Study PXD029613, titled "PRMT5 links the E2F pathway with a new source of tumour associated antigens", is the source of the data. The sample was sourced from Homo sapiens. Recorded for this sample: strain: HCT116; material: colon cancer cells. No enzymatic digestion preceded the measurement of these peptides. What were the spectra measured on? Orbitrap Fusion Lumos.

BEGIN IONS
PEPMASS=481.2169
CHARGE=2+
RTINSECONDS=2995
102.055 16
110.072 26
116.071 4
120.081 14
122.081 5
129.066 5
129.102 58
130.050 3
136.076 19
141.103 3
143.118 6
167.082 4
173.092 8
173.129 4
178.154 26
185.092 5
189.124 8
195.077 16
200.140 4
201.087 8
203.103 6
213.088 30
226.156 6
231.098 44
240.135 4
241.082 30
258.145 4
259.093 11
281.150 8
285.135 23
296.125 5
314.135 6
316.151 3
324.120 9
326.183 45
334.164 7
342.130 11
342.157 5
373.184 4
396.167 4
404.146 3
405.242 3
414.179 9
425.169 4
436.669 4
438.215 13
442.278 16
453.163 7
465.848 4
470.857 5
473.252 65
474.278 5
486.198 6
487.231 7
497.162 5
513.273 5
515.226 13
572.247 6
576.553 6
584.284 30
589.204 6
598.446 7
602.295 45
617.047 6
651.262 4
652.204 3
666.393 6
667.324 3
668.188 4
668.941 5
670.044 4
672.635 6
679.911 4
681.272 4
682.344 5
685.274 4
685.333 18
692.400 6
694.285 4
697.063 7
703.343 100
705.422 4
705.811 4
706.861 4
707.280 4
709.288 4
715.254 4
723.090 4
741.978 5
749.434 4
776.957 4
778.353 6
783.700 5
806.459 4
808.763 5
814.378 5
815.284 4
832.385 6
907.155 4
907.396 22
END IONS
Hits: {"EETEFHGL": "secure"}
Elemental formula: C42H60N10O16; Theoretical neutral mass: 960.4189 Da; Backbone bonds with an ion: 6 of 7; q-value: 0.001; From protein: Ribosomal oxygenase 2 (RIOX2, Q8IUF8); Position in protein: 410-417
Fragment assignments: a1+ = 102.055, Imm-H = 110.072, Imm-F = 120.081, y2+ = 189.124, a2+ = 231.098, b2-H2O+ = 241.082, b2+ = 259.093, internal FH = 285.135, y3+ = 326.183, b3-H2O+ = 342.130, internal FHG = 342.157, internal EFH-H2O = 396.167, internal EFH = 414.179, y4+ = 473.252, internal TEFH = 515.226, y5-H2O+ = 584.284, y5+ = 602.295, y6-H2O+ = 685.333, y6+ = 703.343, y7-H2O+ = 814.378, y7+ = 832.385